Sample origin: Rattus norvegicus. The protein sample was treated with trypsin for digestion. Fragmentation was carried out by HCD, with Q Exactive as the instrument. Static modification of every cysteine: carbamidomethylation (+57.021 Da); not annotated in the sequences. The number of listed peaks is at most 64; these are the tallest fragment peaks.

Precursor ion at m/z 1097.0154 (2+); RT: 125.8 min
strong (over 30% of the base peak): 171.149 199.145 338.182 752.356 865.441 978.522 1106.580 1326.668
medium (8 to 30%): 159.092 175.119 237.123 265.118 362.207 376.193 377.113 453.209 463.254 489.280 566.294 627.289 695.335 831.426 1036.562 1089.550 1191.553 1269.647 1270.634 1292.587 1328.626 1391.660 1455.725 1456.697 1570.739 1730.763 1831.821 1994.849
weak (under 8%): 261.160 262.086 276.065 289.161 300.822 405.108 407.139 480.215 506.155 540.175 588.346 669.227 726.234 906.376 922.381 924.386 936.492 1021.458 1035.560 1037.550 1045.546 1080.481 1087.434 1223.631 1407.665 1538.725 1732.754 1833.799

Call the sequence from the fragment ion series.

The 2+ precursor ion, m/z 1097.0154, has neutral mass 2192.016 Da.

y ions: C-terminus first, starting mass water plus a proton (19.018):
y1 175.119: +156.101 = R
y2 338.182: +163.063 = Y
y3 453.209: +115.027 = D
y4 566.294: +113.085 = L/I
y5 695.335: +129.041 = E
y6 752.356: +57.021 = G
y7 865.441: +113.085 = L/I
y8 978.522: +113.081 = L/I
y9 1106.580: +128.058 = Q
y10 1269.647: +163.067 = Y
y11 1326.668: +57.021 = G
y12 1455.725: +129.057 = E
y13 1570.739: +115.014 = D
y14 1730.763: +160.024 = C(+57.02)
y15 1831.821: +101.058 = T
Last y ion to whole peptide (MH+): 361.20 = a stretch that the mass alone does not identify

b ladder, read from the N-terminal end, beginning with a proton (1.007):
b2 199.145: +198.138 = maybe V + V
b3 362.207: +163.062 = Y
b4 463.254: +101.047 = T
b? 924.386: +461.132 = a stretch that the mass alone does not identify
b? 1087.434: +163.048 = Y

So far the sequence reads <gap 198.138>YTCDEGYQLLGELDYR, with masses in place of the unread parts. Leu and Ile weigh the same, so both are written L.

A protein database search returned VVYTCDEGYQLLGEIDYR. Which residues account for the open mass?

- VV: calculated 198.137, observed 198.138
Total: 2192.010 Da calculated, 2192.016 Da from the precursor.

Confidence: confident
Interpreted peaks:
a2 171.15
y1 175.12
b2 199.15
YT-CO internal 237.12
TC internal 262.09
YT internal 265.12
CD internal 276.07
y2 338.18
b3 362.21
TCD internal 377.11
CDE internal 405.11
y3 453.21
b4 463.25
TCDE internal 506.16
YTCD internal 540.18
y4 566.29
y5 695.34
y6 752.36
y7 865.44
b8-H2O 906.38
b8 924.39
y8 978.52
b9 1087.43
y9-NH3 1089.55
y9 1106.58
y10 1269.65
y11 1326.67
y12 1455.73
y13 1570.74
y14 1730.76
y15 1831.82